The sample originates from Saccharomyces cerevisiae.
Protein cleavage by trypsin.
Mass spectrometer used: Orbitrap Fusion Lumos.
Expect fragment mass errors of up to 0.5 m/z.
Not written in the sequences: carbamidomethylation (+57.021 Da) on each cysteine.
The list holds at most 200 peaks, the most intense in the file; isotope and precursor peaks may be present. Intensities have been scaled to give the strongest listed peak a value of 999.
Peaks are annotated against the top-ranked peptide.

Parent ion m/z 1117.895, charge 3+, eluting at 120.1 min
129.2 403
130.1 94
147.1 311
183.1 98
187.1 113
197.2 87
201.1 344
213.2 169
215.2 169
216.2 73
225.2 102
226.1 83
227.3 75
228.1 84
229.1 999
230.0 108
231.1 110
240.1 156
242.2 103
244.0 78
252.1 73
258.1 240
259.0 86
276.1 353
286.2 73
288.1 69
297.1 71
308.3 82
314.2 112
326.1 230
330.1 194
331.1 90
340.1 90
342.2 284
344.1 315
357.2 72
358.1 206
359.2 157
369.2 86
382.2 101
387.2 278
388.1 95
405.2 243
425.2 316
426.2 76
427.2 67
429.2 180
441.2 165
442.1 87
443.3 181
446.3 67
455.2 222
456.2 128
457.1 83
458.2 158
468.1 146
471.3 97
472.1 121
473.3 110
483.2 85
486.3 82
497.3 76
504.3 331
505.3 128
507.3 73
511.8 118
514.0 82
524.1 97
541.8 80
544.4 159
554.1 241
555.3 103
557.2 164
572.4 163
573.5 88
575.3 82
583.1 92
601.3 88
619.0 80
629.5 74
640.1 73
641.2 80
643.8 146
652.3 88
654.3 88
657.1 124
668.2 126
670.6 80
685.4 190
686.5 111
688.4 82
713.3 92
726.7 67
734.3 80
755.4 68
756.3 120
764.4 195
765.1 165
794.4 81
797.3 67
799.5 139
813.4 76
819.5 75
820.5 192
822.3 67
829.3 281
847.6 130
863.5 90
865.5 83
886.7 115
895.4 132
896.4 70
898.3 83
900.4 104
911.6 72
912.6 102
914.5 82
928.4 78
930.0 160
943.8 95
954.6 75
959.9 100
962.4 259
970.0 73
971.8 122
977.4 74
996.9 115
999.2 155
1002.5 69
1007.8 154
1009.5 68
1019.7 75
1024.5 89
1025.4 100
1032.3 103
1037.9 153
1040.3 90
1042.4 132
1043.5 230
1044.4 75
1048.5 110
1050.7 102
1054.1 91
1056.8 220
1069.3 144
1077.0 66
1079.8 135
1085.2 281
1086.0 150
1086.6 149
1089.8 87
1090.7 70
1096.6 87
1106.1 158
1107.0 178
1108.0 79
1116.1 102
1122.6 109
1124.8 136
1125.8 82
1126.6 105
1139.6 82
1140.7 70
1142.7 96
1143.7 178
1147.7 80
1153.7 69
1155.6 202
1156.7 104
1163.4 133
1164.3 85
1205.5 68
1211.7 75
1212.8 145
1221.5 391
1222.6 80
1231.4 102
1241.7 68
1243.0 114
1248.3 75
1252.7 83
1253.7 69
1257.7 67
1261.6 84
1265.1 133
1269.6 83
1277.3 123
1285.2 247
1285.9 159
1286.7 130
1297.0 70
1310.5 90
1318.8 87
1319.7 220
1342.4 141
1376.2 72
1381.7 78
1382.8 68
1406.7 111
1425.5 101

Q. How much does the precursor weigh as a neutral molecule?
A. 3350.663 Da, where the mass equals 3 times (m/z − 1.00728).

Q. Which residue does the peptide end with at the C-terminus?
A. K (lysine).

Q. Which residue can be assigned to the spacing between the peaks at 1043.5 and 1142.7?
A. Gap of 99.2 observed, consistent with residue mass 99.1 for valine (V).

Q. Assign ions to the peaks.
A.
ion	m/z
y1+	147.1
y2+	276.1
y3+	405.2
y4+	504.3
y6+	688.4
y9+	1086.6
y20++	1212.8
b2+	229.1
b3+	342.2
b4+	443.3
b5+	572.4
b6+	685.4
b8+	928.4
b9+	1043.5
b10+	1142.7
b11+	1241.7
b20++	1211.7
y1-H2O+	129.2
y3-H2O+	387.2
y4-H2O+	486.3
y21-H3PO4++	1221.5
b4-H2O+	425.2
b8-NH3+	911.6
a2+	201.1
a3+	314.2
b14++ or y7-NH3+	799.5
y3-H2O+ iso1	388.1
b4-H2O+ iso1	426.2
y4+ iso1	505.3
b6+ iso1	686.5
b9+ iso1	1044.4

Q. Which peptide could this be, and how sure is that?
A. VELTEIKDDVVQLDEPQFS[+79.9663]RNQAIVEEK [firm]

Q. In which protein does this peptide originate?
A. Mitochondrial import receptor subunit TOM22 (TOM22, P49334), residues 2 to 29.

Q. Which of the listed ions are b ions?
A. b2, b3, b4, b5, b6, b8, b9, b10, b11 and b20.

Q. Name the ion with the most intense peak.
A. m/z 229.1 corresponds to b2+, i.e. the first 2 residues (VE), charge 1+.